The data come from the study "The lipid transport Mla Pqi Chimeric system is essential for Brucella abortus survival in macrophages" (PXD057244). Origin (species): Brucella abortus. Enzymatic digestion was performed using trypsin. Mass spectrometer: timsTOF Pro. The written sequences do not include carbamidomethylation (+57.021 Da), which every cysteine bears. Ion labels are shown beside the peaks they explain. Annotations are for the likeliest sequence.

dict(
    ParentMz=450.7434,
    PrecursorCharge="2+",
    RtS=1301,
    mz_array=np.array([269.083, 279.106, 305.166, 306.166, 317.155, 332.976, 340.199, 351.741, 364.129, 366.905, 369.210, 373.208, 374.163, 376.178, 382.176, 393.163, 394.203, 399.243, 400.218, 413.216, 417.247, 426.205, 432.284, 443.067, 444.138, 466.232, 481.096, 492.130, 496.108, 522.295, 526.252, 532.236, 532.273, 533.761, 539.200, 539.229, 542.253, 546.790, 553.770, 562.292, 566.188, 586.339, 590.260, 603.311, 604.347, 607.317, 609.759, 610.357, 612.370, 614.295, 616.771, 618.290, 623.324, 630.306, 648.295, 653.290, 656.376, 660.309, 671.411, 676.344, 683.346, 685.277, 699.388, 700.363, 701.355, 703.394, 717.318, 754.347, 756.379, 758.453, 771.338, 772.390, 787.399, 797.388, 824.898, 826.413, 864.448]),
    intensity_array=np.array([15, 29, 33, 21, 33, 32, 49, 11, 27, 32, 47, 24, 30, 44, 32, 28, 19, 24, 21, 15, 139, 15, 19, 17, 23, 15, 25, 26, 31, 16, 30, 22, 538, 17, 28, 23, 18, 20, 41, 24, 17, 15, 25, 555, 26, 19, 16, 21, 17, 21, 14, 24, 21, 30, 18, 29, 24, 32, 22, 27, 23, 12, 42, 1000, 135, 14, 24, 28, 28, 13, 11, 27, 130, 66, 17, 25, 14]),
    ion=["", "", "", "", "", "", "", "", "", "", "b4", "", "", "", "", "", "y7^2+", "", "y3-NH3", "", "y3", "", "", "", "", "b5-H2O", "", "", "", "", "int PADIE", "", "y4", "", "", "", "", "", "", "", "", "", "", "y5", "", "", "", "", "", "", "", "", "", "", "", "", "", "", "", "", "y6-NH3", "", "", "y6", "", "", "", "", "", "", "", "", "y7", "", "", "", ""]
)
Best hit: LSPADIER (99%)
Intensity explained: 59%; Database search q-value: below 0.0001; Protein match: Cytoplasmic protein (BruAb1_0723, Q57E36); Residues: 94-101; Measured neutral mass: 899.472 Da